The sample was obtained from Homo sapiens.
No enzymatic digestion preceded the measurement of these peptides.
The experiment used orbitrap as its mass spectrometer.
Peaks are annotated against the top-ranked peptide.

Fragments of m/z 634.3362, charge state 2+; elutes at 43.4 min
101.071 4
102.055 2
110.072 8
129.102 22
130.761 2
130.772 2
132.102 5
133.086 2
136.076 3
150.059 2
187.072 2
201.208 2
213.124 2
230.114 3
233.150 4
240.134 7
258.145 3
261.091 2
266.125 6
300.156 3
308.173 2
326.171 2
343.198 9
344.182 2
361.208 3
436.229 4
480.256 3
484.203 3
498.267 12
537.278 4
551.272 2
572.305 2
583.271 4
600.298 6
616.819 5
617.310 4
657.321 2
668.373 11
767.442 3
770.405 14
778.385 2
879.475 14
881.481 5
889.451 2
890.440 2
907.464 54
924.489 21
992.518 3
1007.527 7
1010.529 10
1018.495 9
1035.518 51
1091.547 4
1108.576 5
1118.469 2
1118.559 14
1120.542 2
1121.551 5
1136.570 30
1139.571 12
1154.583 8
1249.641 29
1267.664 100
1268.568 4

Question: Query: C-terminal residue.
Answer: The residue is leucine or isoleucine (L/I).

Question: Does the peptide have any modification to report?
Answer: None to report.

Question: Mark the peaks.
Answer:
| m/z | ion |
|---|---|
| 132.102 | y1 |
| 233.150 | y2 |
| 361.208 | y3 |
| 498.267 | y4 |
| 668.373 | y6 |
| 767.442 | y7 |
| 881.481 | y8 |
| 1010.529 | y9 |
| 1139.571 | y10 |
| 258.145 | b2 |
| 600.298 | b5 |
| 657.321 | b6 |
| 770.405 | b7 |
| 907.464 | b8 |
| 1035.518 | b9 |
| 1136.570 | b10 |
| 343.198 | y3-H2O |
| 344.182 | y3-NH3 |
| 480.256 | y4-H2O |
| 992.518 | y9-H2O |
| 1121.551 | y10-H2O |
| 240.134 | b2-H2O |
| 484.203 | b4-NH3 |
| 583.271 | b5-NH3 |
| 889.451 | b8-H2O |
| 890.440 | b8-NH3 |
| 1018.495 | b9-NH3 |
| 1118.559 | b10-H2O |
| 572.305 | a5 |
| 879.475 | a8 |
| 1007.527 | a9 |
| 1108.576 | a10 |
| 1267.664 | p |
| 230.114 | internal QT |
| 266.125 | internal HQ |
| 308.173 | internal GLH |
| 436.229 | internal GLHQ |
| 101.071 | Imm-Q |
| 102.055 | Imm-E |
| 110.072 | Imm-H |

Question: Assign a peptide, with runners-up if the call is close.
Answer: KEENVGLHQTL (near certain)

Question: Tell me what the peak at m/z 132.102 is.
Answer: The peak at m/z 132.102 is assigned to y1, which represents the last residue (L), charge 1+.

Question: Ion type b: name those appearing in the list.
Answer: b2, b5, b6, b7, b8, b9 and b10.